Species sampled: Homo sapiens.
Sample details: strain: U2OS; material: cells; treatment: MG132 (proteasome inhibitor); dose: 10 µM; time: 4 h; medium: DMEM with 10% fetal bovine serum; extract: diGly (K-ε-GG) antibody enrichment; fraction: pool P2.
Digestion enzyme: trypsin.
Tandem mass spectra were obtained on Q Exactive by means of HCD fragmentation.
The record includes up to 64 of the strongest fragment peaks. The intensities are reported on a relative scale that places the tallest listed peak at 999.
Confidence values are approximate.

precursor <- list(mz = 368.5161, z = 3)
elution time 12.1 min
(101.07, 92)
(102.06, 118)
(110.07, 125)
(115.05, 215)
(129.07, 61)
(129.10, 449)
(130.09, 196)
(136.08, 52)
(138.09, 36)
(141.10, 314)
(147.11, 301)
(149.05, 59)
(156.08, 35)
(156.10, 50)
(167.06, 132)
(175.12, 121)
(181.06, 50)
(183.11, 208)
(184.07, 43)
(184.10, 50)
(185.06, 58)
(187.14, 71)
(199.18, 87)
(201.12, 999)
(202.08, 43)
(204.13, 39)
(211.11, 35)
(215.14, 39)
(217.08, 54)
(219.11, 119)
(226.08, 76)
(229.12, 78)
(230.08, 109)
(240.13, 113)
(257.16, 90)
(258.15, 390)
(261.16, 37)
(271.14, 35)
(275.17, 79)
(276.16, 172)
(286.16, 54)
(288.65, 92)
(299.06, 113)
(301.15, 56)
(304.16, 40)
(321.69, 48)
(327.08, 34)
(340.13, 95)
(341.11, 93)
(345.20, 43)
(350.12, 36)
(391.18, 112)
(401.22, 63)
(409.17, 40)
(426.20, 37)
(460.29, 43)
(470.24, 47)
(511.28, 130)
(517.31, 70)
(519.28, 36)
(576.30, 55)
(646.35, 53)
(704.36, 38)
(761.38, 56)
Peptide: DLNDEK[GG]QK (99%)
Modifications: a diglycine remnant of ubiquitin on K6
Molecular formula: C44H74N14O19
Precursor error: +0.9 ppm
Matched intensity: 44%
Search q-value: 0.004
Protein: Chromodomain-helicase-DNA-binding protein 4 (CHD4, Q14839)
Position in protein: 1682-1689
Organism: Homo sapiens
Peaks accounted for: 201.12 a2; 129.10 y1-H2O; 258.15 y2-NH3; 147.11 y1; 130.09 y1-NH3; 102.06 immonium E; 101.07 immonium Q; 257.16 y2-H2O; 275.17 y2; 229.12 b2; 517.31 y3; 761.38 y5; 646.35 y4; 138.09 y2^2; 211.11 b2-H2O